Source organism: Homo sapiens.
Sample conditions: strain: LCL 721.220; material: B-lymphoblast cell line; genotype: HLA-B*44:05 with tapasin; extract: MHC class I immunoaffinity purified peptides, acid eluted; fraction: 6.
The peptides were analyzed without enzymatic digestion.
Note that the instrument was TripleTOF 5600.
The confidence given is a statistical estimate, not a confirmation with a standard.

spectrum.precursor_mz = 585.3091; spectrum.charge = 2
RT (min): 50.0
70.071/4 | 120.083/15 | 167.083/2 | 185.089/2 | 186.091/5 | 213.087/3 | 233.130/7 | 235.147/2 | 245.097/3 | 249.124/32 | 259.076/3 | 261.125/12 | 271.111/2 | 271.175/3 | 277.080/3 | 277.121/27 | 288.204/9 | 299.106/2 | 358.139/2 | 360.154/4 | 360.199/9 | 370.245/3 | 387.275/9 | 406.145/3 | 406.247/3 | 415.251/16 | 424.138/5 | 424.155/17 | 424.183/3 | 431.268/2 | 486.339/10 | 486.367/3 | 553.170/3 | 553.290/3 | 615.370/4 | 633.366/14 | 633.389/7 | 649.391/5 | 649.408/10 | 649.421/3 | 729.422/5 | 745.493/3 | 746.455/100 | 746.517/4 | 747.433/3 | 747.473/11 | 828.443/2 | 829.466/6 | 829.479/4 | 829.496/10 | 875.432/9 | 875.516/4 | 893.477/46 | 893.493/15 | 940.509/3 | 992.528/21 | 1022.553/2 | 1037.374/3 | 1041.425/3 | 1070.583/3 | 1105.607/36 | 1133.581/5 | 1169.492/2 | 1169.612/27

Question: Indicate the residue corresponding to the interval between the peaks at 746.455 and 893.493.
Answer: The difference is 147.038, which corresponds to methionine (M) with oxidation, residue mass 147.035.

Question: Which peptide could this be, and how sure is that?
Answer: FEM[Oxidation]PYVVRL, probability 99%

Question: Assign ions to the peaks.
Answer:
120.083	F immonium
233.130	PY-CO internal
245.097	M[Oxidation]P internal
249.124	a_2
261.125	PY internal
271.175	y_2-NH3
277.121	b_2
288.204	y_2
360.154	b_3-CH4SO
370.245	y_3-NH3
387.275	y_3
406.145	b_3-H2O
424.155	b_3
486.339	y_4
649.408	y_5
729.422	y_6-NH3
746.455	y_6
829.496	y_7-CH4SO
893.493	y_7
1022.553	y_8
1169.612	precursor

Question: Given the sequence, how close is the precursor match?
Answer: Since the calculated m/z is 585.3048, the error works out to +7.3 ppm.

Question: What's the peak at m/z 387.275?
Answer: Peak at m/z 387.275, assigned y_3: the last 3 residues (VRL), charge 1+.